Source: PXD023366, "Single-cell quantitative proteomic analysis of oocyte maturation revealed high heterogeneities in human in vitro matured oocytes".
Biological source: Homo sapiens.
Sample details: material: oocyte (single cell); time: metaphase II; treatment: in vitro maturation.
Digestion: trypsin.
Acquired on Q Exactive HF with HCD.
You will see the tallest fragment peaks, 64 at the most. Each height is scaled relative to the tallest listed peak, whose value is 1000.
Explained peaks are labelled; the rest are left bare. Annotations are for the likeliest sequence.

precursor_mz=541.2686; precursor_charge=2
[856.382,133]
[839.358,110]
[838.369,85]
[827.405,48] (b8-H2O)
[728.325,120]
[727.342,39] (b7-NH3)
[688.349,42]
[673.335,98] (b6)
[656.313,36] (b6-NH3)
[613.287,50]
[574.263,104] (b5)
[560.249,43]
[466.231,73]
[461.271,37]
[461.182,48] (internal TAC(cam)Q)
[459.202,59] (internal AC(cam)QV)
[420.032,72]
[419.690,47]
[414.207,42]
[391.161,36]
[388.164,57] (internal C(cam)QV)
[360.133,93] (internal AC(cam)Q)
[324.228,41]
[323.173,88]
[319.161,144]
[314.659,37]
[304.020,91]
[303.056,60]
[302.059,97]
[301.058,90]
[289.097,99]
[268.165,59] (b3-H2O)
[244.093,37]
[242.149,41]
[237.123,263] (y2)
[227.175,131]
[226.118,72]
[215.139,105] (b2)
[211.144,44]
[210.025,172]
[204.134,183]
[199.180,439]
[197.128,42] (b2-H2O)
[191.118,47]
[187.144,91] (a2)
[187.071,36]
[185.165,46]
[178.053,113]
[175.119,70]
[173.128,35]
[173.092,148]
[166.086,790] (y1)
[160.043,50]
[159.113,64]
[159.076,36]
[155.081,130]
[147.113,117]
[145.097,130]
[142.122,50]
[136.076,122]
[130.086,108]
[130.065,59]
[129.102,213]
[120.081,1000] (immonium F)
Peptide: LTAC(cam)QVATAF - 99%
Modified residues: carbamidomethylation on C4
Elemental formula: C47H76N12O15S
Theoretical neutral mass: 1080.5274 Da
Precursor error: -4.4 ppm
Protein: Probable bifunctional dTTP/UTP pyrophosphatase/methyltransferase protein (ASMTL, O95671)
Location: 438-447
Organism: Homo sapiens
Precursor neutral mass: 1080.523 Da
Termini: one end was not made by the enzyme
Order not shown by the fragments: L1-T2, A3-Q5, A7-T8